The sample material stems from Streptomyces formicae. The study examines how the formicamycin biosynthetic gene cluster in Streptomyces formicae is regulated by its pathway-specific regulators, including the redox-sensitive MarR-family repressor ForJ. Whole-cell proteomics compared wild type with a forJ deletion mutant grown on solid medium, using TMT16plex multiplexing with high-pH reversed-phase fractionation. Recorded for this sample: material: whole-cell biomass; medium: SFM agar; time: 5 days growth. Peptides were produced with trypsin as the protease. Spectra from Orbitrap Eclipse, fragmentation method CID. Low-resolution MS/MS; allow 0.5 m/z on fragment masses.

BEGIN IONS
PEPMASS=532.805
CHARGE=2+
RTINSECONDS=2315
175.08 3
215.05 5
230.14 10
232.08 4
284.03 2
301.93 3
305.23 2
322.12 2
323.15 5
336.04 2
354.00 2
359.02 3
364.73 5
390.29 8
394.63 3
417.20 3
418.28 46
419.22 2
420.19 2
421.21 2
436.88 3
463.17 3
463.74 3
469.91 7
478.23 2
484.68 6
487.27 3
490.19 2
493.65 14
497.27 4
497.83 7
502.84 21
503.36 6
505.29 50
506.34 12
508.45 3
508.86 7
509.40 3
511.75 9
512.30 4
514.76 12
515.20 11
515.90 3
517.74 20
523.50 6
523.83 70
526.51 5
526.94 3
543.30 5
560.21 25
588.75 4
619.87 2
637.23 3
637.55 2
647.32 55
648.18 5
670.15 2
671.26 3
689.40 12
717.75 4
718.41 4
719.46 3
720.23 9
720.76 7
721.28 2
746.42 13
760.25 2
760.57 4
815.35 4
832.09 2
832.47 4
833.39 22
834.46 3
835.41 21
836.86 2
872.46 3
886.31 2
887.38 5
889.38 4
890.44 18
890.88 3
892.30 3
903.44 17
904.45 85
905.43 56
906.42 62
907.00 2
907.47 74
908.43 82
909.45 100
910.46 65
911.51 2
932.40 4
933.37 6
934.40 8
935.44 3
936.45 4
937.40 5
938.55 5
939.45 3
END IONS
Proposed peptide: [TMTpro]-LSPSGSGR
Estimated probability: 0.99
Alternative assignments: -
Modifications: a TMTpro tag on the N-terminus; Explained intensity: 29%; Cleavages seen: 7 of 7; Order not shown by the fragments: none
Peak assignments: y1 = 175.08; y2-NH3 = 215.05; y2 = 232.08; a1 = 390.29; b1 = 418.28; b1 13C = 419.22; y5 = 463.17; b2-H2O = 487.27; b2 = 505.29; b2 13C = 506.34; parent-H2O 2+ = 523.83; y6 = 560.21; y7 = 647.32; y7 13C = 648.18; b4 = 689.40; b5 = 746.42; b6-H2O = 815.35; b6 = 833.39; b6 13C = 834.46; b7-H2O = 872.46; b7 = 890.44